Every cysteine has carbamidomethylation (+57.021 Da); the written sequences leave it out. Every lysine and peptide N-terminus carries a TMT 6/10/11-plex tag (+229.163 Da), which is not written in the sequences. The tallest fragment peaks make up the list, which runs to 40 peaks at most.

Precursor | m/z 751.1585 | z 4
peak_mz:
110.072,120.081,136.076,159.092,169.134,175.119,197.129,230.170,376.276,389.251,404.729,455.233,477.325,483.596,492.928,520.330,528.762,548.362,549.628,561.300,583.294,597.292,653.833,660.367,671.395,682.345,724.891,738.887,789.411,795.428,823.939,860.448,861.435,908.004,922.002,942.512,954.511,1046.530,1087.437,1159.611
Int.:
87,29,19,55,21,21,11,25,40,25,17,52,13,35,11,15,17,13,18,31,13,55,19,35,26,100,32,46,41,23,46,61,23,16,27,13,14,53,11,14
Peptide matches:
1. ERGPEEEHLGILGPVIWAEVGDTIR - confident, 99%
Calculated monoisotopic mass: 3000.5872 Da
Error: +5.9 ppm
Intensity explained: 73%
Bonds covered: 15 of 24
Organism: Homo sapiens
Peak identities:
110.072  immonium H
159.092  immonium W
169.134  internal PV-CO
175.119  y1
197.129  internal PV
230.170  intact tag
389.251  y3
455.233  b10^3
492.928  b11^3
528.762  b7^2
549.628  b13^3
561.300  y5
597.292  b8^2
653.833  b9^2
660.367  y6
682.345  b10^2
738.887  b11^2
789.411  y7
795.428  b12^2
823.939  b13^2
860.448  y8
922.002  b15^2
1046.530  y9
1159.611  y10

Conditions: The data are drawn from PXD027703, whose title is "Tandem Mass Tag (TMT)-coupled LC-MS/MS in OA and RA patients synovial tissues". The specimen is from Homo sapiens. Synovial tissue lysed in SDT buffer (SDS, Tris, DTT), trypsin digestion, TMT labelling, high pH reversed-phase fractionation into fractions, LC-MS/MS on Q Exactive. Conditions of this sample: run type: fraction series; material: synovial tissue; mixed groups: rheumatoid arthritis pools and osteoarthritis pools; extract: high pH reversed-phase peptide fraction. The sample was digested using trypsin. Fragmentation was carried out by HCD, with Q Exactive as the instrument.